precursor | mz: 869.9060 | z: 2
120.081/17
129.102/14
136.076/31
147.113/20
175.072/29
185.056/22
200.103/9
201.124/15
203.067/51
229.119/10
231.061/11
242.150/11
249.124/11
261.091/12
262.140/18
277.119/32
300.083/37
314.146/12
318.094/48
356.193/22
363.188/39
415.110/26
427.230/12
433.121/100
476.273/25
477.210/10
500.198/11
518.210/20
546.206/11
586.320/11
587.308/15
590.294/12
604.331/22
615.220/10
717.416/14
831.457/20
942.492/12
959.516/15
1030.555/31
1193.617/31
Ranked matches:
1. DSDDIYAQNIQITDK - 99%
Elemental formula: C73H115N19O30
Theoretical neutral mass: 1737.8057 Da
Matched intensity: 88%
Cleavages seen: 13 of 14
What each peak is: 147.113 -> y1 +K, 262.140 -> y2 +D, 363.188 -> y3 +T, 476.273 -> y4 +I, 604.331 -> y5 +Q, 717.416 -> y6 +I, 831.457 -> y7 +N, 959.516 -> y8 +Q, 1030.555 -> y9 +A, 1193.617 -> y10 +Y, 203.067 -> b2 +DS, 318.094 -> b3 +D, 433.121 -> b4 +D, 546.206 -> b5 +I, 129.102 -> y1-H2O, 586.320 -> y5-H2O, 587.308 -> y5-NH3, 942.492 -> y8-NH3, 185.056 -> b2-H2O, 300.083 -> b3-H2O, 415.110 -> b4-H2O, 175.072 -> a2, 518.210 -> a5, 200.103 -> int. AQ, 201.124 -> int. DI-CO, 229.119 -> int. DI, 231.061 -> int. DD, 242.150 -> int. IQ, 314.146 -> int. AQN, 356.193 -> int. QNI, 427.230 -> int. AQNI, 477.210 -> int. YAQN, 136.076 -> imm(Y)

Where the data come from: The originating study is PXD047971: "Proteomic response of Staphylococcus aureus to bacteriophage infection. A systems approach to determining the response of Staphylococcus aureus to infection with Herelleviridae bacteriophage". Sample origin: Staphylococcus aureus. Sample details: strain: SA191REV (sequence type 239); material: cells; medium: LB. Enzyme used for proteolysis: trypsin. Recorded on Q Exactive HF.